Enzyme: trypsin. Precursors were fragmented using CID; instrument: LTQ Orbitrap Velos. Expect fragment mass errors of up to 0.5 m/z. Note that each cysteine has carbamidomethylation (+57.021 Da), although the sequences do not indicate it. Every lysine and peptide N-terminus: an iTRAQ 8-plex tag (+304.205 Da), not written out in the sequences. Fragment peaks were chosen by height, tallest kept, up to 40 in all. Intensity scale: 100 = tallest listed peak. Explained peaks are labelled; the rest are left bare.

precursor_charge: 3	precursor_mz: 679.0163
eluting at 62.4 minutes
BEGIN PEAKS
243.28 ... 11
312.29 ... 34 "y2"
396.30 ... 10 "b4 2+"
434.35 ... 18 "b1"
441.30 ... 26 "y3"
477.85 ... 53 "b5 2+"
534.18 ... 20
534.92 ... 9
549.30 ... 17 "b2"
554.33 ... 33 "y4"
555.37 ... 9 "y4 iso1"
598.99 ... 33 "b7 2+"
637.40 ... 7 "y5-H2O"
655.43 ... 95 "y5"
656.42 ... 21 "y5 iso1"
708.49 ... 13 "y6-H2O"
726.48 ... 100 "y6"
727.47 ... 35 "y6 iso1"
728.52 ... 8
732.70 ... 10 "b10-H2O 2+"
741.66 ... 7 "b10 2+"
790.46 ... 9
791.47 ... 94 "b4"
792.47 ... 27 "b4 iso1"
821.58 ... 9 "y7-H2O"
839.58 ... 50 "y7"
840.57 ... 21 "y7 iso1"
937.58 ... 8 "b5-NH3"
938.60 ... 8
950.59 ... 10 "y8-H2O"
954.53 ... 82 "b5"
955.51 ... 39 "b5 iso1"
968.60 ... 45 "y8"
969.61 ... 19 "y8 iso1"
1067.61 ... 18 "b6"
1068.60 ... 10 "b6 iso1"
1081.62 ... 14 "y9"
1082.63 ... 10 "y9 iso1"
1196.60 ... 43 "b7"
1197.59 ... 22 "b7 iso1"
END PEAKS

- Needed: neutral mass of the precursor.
  The value is 2034.027 Da, the product of (m/z − 1.00728) and 3.

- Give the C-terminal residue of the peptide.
  Arginine, R.

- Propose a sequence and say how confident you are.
  EDNQYLELATLEHR
Confidence in the match: 0.99